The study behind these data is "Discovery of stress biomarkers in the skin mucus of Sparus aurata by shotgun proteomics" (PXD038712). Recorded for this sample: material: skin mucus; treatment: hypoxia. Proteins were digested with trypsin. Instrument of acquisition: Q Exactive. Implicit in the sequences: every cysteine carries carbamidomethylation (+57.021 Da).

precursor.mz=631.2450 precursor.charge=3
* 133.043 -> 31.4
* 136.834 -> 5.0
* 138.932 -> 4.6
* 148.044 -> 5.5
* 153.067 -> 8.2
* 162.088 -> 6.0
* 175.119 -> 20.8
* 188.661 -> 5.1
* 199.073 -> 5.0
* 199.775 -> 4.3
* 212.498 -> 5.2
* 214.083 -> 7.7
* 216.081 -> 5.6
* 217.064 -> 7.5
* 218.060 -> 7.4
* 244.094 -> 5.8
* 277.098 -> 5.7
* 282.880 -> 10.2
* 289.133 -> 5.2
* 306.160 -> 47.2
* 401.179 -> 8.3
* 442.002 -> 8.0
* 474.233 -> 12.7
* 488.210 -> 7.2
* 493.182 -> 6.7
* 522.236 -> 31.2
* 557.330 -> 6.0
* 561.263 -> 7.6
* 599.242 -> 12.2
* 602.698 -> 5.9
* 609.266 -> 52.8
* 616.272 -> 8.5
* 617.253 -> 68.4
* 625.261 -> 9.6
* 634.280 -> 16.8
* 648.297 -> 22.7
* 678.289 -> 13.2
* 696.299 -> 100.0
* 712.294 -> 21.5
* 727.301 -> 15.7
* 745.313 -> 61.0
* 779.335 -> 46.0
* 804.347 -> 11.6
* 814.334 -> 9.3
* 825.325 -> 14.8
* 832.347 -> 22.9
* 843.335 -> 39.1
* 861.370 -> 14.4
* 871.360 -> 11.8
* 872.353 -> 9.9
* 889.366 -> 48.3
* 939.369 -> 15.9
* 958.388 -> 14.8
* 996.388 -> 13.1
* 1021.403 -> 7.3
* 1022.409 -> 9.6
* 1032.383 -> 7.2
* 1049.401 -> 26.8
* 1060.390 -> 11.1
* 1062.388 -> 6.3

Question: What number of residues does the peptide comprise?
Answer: It contains 16 residues.

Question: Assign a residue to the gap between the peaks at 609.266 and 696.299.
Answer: That is a gap of 87.033, so it matches serine (S) (residue mass 87.032).

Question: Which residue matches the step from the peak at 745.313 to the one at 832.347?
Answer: Gap: 87.034 | Match: serine (S) | Residue mass: 87.032

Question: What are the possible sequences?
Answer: ERDTDQSGCM[Oxidation]SSSEMR - confident

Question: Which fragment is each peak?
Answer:
y6	696.299
b5	617.253
b6	745.313
y5	609.266
b8	889.366
y2	306.160
y7-CH4SO	779.335
y7	843.335
imm C(cam)	133.043
y4	522.236
b9	1049.401
b7	832.347
y1	175.119
y8-CH4SO	939.369
b6-H2O	727.301
y7-H2O	825.325
a8	861.370
y6-H2O	678.289
y9-CH4SO	996.388
b5-H2O	599.242
b8-H2O	871.360
a7	804.347
y9	1060.390
b7-H2O	814.334
b3	401.179
int GC	218.060
a9	1021.403
int RDTD	488.210
y8-H2O++	493.182
int DQ	244.094
y2-NH3	289.133